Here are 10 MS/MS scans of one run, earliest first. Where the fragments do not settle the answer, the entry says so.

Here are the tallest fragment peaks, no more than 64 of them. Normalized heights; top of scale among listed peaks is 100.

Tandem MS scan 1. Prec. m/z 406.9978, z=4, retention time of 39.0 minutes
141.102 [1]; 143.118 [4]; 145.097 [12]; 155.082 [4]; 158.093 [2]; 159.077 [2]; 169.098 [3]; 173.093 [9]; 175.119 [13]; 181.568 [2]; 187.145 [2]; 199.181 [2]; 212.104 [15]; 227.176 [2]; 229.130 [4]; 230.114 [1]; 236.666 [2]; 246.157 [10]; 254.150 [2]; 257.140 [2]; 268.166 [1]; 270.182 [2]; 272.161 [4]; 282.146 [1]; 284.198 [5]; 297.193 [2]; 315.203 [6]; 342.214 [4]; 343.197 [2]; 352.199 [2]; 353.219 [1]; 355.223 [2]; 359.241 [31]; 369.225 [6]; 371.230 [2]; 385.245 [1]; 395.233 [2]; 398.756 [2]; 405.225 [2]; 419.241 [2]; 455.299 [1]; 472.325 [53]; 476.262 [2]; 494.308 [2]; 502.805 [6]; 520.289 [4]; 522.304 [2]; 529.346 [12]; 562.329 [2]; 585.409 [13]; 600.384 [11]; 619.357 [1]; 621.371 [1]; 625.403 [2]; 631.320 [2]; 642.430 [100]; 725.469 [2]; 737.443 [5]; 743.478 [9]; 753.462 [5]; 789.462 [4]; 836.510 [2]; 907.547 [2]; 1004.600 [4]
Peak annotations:
175.12 → y1
246.16 → y2
359.24 → y3
472.33 → y4
236.67 → y4++
529.35 → y5
600.38 → y6
737.44 → y7
369.23 → y7++
836.51 → y8
907.55 → y9
1004.60 → y10
502.81 → y10++
270.18 → b2
371.23 → b3
621.37 → b5
789.46 → b7
395.23 → b7++
158.09 → y1-NH3
229.13 → y2-NH3
342.21 → y3-NH3
455.30 → y4-NH3
619.36 → y12-NH3++
353.22 → b3-H2O
141.10 → int. PA-CO
169.10 → int. PA
199.18 → int. IL-CO
227.18 → int. IL
254.15 → int. K(ac)T-H2O
268.17 → int. PAV
272.16 → int. K(ac)T
284.20 → int. GIL
352.20 → int. TLH
385.25 → int. K(ac)TL
405.23 → int. HPAV
419.24 → int. LHPA
476.26 → int. PAVHA
522.30 → int. K(ac)TLH
143.12 → imm K(ac)
Rank 1: VK(ac)TLHPAVHAGILAR, toss-up; (ac)-VKTLHPAVHAGILAR, toss-up
The doubt is over which residue is modified.
From protein: Bifunctional purine biosynthesis protein ADE16 (ADE16, P54113); Residues: 66-80; Protein's organism: Saccharomyces cerevisiae; Neutral mass: 1623.962 Da

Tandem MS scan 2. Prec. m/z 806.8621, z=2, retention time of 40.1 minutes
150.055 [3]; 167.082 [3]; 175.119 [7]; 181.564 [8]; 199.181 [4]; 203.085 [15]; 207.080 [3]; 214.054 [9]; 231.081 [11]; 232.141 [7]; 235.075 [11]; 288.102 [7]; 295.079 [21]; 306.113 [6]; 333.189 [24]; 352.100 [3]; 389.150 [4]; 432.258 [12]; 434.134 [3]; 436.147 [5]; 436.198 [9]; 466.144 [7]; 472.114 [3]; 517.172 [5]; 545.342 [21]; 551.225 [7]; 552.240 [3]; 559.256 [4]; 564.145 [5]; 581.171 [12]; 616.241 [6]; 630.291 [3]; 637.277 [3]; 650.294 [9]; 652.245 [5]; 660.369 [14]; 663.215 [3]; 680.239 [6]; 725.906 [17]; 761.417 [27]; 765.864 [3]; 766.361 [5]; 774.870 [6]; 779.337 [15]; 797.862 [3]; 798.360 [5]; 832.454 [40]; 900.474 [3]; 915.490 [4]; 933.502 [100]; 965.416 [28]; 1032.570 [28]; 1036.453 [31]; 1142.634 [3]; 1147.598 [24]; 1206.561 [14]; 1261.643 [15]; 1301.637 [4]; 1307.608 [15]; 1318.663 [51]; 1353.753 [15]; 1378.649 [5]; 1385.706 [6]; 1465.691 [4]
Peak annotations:
175.12 → y1
436.20 → y3
551.23 → y4
650.29 → y5
779.34 → y6
965.42 → y7
1036.45 → y8
1206.56 → y9
1307.61 → y10
1378.65 → y11
235.08 → b2
306.11 → b3
288.10 → b3-H2O
389.15 → b4-H2O
559.26 → b5-H2O
630.29 → b6-H2O
207.08 → a2
797.86 → p-H2O++
798.36 → p-H2O++ M+1
Rank 1: M(ox)SATK(ac)AWEVDTC(cam)R, near certain
Error: +4.7 ppm; Matched intensity: 24%; From protein: Coatomer subunit alpha (COP1, P53622); Residues: 238-250; Protein's organism: Saccharomyces cerevisiae; Neutral mass: 1611.710 Da; Order not shown by the fragments: M1-S2, T11-C12

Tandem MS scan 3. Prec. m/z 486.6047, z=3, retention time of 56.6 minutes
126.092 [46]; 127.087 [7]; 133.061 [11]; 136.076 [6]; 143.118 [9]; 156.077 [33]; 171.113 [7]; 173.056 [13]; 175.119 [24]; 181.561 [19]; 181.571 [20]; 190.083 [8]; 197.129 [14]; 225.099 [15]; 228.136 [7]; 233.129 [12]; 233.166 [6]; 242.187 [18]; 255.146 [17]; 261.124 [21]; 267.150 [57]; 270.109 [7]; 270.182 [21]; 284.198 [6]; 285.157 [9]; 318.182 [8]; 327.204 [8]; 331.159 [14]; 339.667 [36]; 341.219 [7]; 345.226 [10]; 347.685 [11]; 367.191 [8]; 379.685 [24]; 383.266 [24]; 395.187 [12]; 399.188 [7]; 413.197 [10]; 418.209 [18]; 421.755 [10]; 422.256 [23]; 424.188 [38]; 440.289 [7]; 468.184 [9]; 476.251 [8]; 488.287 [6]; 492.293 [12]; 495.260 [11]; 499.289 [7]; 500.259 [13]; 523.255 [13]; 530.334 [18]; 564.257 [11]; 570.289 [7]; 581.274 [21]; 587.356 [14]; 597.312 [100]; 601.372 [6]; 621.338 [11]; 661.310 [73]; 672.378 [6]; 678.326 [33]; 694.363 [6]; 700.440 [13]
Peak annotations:
175.12 → y1
564.26 → y5
661.31 → y6
331.16 → y6++
379.69 → y7++
270.18 → b2
383.27 → b3
530.33 → b4
700.44 → b6
500.26 → y5-CH4SO
597.31 → y6-CH4SO
694.36 → y7-CH4SO
347.69 → y7-CH4SO++
143.12 → a1
242.19 → a2
318.18 → int. FIG
126.09 → imm K(ac)-NH3
Rank 1: K(ac)VIFIGPPGNAM(ox)R, near certain
Error: +4.3 ppm; Matched intensity: 40%; From protein: Acetyl-CoA carboxylase (ACC1, Q00955); Residues: 169-181; Protein's organism: Saccharomyces cerevisiae; Neutral mass: 1456.792 Da; Order not shown by the fragments: K1-V2, I5-G6, G9-M12

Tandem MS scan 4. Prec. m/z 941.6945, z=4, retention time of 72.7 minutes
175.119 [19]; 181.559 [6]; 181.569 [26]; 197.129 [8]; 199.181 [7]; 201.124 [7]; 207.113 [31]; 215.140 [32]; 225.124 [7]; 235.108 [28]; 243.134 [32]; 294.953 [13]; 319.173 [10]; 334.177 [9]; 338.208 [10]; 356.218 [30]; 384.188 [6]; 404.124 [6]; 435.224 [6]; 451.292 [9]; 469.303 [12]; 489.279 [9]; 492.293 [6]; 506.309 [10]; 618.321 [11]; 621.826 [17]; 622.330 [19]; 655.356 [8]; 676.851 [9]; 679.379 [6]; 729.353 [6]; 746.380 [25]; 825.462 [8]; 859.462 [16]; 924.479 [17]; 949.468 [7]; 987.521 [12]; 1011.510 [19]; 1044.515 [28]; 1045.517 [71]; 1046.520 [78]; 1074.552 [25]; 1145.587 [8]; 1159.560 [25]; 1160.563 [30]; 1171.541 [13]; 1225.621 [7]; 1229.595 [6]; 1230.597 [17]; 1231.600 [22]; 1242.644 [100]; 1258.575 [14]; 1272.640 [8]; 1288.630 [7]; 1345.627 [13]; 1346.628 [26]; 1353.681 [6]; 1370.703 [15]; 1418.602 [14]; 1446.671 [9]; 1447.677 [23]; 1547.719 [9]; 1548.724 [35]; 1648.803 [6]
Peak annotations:
175.12 → y1
679.38 → y5
924.48 → y8
1011.51 → y9
1171.54 → y10
1258.58 → y11
1418.60 → y12
201.12 → a2
Rank 1: LDGGNAYAGTIISPHYDSMLVK(ac)C(cam)SC(cam)SGSTYEIVR, toss-up
Neutral mass: 3762.749 Da

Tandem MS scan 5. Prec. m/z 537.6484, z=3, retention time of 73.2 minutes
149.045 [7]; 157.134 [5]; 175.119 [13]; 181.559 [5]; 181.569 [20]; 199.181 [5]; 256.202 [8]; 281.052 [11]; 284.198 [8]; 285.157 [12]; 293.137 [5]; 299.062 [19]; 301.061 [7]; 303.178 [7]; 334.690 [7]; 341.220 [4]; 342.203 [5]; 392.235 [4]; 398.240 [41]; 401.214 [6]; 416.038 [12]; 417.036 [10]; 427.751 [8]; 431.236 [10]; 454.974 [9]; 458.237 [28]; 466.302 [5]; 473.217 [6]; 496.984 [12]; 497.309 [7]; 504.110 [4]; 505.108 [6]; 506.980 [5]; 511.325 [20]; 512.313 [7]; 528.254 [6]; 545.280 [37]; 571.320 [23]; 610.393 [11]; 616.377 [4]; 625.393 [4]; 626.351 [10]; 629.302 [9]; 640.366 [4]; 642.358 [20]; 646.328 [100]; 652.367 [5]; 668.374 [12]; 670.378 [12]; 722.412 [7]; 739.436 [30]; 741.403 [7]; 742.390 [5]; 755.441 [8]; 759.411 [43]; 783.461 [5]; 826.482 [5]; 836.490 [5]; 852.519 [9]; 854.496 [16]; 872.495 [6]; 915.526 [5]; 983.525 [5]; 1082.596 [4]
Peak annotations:
175.12 → y1
303.18 → y2
431.24 → y3
545.28 → y4
646.33 → y5
759.41 → y6
872.50 → y7
398.24 → b3
511.33 → b4
610.39 → b5
739.44 → b6
852.52 → b7
528.25 → y4-NH3
629.30 → y5-NH3
741.40 → y6-H2O
742.39 → y6-NH3
427.75 → y7-H2O++
983.53 → y8-H2O
1082.60 → y9-H2O
722.41 → b6-NH3
256.20 → int. K(ac)I-CO
284.20 → int. K(ac)I
285.16 → int. NK(ac)
342.20 → int. IVE
497.31 → int. NK(ac)IV
Rank 1: INK(ac)IVEILTNQQR, very likely; (ac)-INKIVEILTNQQR, long shot
The doubt is over which residue is modified.
Error: +5.1 ppm; Matched intensity: 55%; From protein: Nucleoporin NUP57 (NUP57, P48837); Residues: 506-518; Protein's organism: Saccharomyces cerevisiae; Neutral mass: 1609.923 Da; Order not shown by the fragments: I1-K3

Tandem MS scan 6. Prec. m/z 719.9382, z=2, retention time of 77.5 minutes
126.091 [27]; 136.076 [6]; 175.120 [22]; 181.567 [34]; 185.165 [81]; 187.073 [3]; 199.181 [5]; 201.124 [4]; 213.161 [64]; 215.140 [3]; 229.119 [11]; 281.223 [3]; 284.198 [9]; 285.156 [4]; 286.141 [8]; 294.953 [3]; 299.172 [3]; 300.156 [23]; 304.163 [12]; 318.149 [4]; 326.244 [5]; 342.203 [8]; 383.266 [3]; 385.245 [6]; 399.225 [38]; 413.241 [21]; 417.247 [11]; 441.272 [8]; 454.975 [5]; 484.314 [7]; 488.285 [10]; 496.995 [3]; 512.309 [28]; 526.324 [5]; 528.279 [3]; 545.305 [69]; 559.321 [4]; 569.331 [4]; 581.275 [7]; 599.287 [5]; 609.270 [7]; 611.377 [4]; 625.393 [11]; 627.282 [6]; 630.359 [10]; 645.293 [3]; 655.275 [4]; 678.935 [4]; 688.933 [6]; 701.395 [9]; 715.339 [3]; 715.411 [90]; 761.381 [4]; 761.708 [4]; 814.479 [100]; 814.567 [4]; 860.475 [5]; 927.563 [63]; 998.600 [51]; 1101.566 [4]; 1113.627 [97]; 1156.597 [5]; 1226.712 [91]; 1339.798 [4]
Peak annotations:
175.12 → y1
304.16 → y2
417.25 → y3
488.29 → y4
545.31 → y5
715.41 → y6
814.48 → y7
927.56 → y8
998.60 → y9
1113.63 → y10
1226.71 → y11
1339.80 → y12
213.16 → b2
326.24 → b3
441.27 → b4
512.31 → b5
625.39 → b6
528.28 → y5-NH3
185.17 → a2
484.31 → a5
187.07 → int. DA
201.12 → int. ID-CO
229.12 → int. ID
284.20 → int. ALV
299.17 → int. K(ac)GA
300.16 → int. IDA
342.20 → int. IID
383.27 → int. LVK(ac)
399.23 → int. DALV
413.24 → int. IIDA
126.09 → imm K(ac)-NH3
Rank 1: VIIDALVK(ac)GAIER, near certain
Error: +4.4 ppm; Matched intensity: 84%; From protein: 6,7-dimethyl-8-ribityllumazine synthase (RIB4, P50861); Residues: 30-42; Protein's organism: Saccharomyces cerevisiae; Neutral mass: 1437.862 Da; Order not shown by the fragments: none

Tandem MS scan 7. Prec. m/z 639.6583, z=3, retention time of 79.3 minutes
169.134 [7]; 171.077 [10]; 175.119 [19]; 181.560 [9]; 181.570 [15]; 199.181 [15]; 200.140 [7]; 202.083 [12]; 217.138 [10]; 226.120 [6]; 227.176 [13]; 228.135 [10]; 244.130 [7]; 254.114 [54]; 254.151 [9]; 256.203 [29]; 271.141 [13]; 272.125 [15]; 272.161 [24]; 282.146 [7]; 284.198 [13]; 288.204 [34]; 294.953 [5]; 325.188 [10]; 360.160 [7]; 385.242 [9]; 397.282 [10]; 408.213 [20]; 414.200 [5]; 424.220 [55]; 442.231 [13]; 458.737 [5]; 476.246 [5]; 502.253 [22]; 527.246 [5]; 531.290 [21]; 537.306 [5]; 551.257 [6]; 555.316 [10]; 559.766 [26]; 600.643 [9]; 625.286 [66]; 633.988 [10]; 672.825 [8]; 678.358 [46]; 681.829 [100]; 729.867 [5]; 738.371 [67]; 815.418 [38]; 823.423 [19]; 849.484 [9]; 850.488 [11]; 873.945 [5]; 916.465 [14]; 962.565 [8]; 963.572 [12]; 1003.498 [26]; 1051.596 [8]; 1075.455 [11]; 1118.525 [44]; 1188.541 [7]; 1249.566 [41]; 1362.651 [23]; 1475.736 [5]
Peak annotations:
175.12 → y1
288.20 → y2
531.29 → y4
678.36 → y5
815.42 → y6
408.21 → y6++
916.47 → y7
458.74 → y7++
1003.50 → y8
502.25 → y8++
1118.53 → y9
559.77 → y9++
1249.57 → y10
625.29 → y10++
1362.65 → y11
681.83 → y11++
1475.74 → y12
738.37 → y12++
823.42 → y13++
873.95 → y14++
171.08 → b2
272.13 → b3
442.23 → b4
555.32 → b5
551.26 → y9-NH3++
672.83 → y11-H2O++
254.11 → b3-H2O
424.22 → b4-H2O
537.31 → b5-H2O
244.13 → a3
633.99 → p-NH3+++
199.18 → int. IL-CO
227.18 → int. IL
254.15 → int. TK(ac)-H2O
256.20 → int. K(ac)I-CO
272.16 → int. TK(ac)
284.20 → int. K(ac)I
360.16 → int. LMD
385.24 → int. TK(ac)I
397.28 → int. K(ac)IL
Rank 1: (ac)-GATK(ac)ILMDSTHFNEIR, near certain
Error: +3.6 ppm; Matched intensity: 83%; From protein: V-type proton ATPase subunit H (VMA13, P41807); Residues: 2-17; Protein's organism: Saccharomyces cerevisiae; Neutral mass: 1915.953 Da; Order not shown by the fragments: G1-A2, N13-E14

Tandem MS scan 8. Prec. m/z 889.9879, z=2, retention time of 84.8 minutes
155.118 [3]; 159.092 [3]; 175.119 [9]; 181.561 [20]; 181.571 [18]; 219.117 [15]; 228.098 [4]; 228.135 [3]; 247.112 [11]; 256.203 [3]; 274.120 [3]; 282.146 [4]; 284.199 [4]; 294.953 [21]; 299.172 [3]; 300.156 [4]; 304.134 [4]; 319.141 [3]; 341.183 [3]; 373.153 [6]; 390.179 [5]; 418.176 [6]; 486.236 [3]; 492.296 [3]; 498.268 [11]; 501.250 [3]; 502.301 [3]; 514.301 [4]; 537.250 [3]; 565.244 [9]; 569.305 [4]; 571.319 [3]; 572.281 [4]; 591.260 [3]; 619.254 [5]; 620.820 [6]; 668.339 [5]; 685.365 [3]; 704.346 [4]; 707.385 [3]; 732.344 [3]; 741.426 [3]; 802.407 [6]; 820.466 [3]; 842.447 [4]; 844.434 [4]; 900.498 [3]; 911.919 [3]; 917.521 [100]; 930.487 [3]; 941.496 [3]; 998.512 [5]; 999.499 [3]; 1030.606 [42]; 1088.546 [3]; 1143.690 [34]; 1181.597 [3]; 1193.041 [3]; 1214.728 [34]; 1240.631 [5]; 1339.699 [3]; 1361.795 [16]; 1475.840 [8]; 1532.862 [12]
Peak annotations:
175.12 → y1
492.30 → y3
707.39 → y5
820.47 → y6
917.52 → y7
1030.61 → y8
1143.69 → y9
1214.73 → y10
1361.80 → y11
1475.84 → y12
1532.86 → y13
247.11 → b2
304.13 → b3
418.18 → b4
565.24 → b5
900.50 → y7-NH3
501.25 → b5-CH4SO
572.28 → b6-CH4SO
619.25 → b6-NH3
685.37 → b7-CH4SO
732.34 → b7-NH3
844.43 → b8-H2O
941.50 → b9-H2O
219.12 → a2
390.18 → a4
537.25 → a5
228.14 → int. LN
319.14 → int. GNF
Rank 1: M(ox)VGNFALLPLNTK(ac)FR, near certain
Error: +3.6 ppm; Matched intensity: 65%; From protein: Actin-related protein 2/3 complex subunit 3 (ARC18, Q05933); Residues: 17-31; Protein's organism: Saccharomyces cerevisiae; Neutral mass: 1777.961 Da; Order not shown by the fragments: M1-V2, N11-T12, K13-F14

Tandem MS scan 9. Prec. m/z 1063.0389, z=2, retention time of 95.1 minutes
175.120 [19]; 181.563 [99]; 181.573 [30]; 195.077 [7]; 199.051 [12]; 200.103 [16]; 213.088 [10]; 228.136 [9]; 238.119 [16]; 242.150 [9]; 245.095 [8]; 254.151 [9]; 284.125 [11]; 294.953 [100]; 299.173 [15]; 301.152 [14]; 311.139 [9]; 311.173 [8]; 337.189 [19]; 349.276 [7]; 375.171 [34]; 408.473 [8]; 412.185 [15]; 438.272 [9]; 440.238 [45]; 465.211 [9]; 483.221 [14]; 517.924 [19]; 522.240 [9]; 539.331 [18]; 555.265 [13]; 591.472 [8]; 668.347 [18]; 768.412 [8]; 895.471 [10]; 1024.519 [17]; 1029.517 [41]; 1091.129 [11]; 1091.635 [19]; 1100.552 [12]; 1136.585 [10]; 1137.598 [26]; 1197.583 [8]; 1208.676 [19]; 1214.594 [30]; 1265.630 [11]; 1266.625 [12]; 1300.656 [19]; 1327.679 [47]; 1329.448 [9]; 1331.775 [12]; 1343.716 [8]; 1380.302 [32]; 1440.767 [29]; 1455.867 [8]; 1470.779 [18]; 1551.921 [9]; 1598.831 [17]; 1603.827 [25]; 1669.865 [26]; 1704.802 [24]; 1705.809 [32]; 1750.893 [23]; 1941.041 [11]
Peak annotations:
175.12 → y1
1029.52 → y9
1100.55 → y10
1214.59 → y11
1327.68 → y12
1440.77 → y13
1603.83 → y14
1750.89 → y15
375.17 → b3
522.24 → b4
1197.58 → y11-NH3
311.17 → b3-CH4SO
299.17 → int. INA
Rank 1: M(ox)GK(ac)FYIINAPFGFSTAFR, likely; (ac)-M(ox)GKFYIINAPFGFSTAFR, long shot
The doubt is over which residue is modified.
From protein: SEC14 cytosolic factor (SEC14, P24280); Residues: 209-226; Protein's organism: Saccharomyces cerevisiae; Neutral mass: 2124.063 Da

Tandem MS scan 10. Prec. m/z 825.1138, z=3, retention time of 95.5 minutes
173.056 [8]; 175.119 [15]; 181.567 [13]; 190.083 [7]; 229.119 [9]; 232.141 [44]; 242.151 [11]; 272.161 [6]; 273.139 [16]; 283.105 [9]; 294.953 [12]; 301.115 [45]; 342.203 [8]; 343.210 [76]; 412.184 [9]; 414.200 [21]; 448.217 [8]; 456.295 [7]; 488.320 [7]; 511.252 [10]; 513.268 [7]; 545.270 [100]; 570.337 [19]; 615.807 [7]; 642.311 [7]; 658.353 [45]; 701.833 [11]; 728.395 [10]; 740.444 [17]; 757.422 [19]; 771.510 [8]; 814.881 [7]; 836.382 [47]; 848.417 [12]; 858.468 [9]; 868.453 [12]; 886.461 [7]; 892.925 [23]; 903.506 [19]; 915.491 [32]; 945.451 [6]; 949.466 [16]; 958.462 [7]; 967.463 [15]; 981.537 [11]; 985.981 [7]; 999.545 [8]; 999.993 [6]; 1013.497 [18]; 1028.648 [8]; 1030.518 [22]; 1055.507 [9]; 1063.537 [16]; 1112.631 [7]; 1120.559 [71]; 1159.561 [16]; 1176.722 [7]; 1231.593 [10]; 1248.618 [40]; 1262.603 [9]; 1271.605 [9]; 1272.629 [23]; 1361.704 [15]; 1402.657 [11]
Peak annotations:
175.12 → y1
343.21 → y3
456.30 → y4
570.34 → y5
740.44 → y6
903.51 → y7
1063.54 → y8
1120.56 → y9
1248.62 → y10
1361.70 → y11
728.40 → b8
886.46 → b10
999.55 → b11
1112.63 → b12
1231.59 → y10-NH3
868.45 → b10-H2O
981.54 → b11-H2O
858.47 → a10
272.16 → int. SAL
448.22 → int. YK(ac)N
Rank 1: ATGSALNIASLLLQGC(cam)YK(ac)NIPAR, near certain
Error: +1.5 ppm; Matched intensity: 34%; From protein: Protein transport protein SEC23 (SEC23, P15303); Residues: 261-283; Protein's organism: Saccharomyces cerevisiae; Neutral mass: 2472.320 Da; Order not shown by the fragments: A1-I8, A9-S10, P21-A22

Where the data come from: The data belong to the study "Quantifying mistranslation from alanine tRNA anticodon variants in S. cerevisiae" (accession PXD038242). Species: Saccharomyces cerevisiae. Sample details: material: cells; medium: medium lacking leucine and uracil. Enzyme used for proteolysis: trypsin. Instrument = Orbitrap Eclipse; fragmentation = HCD.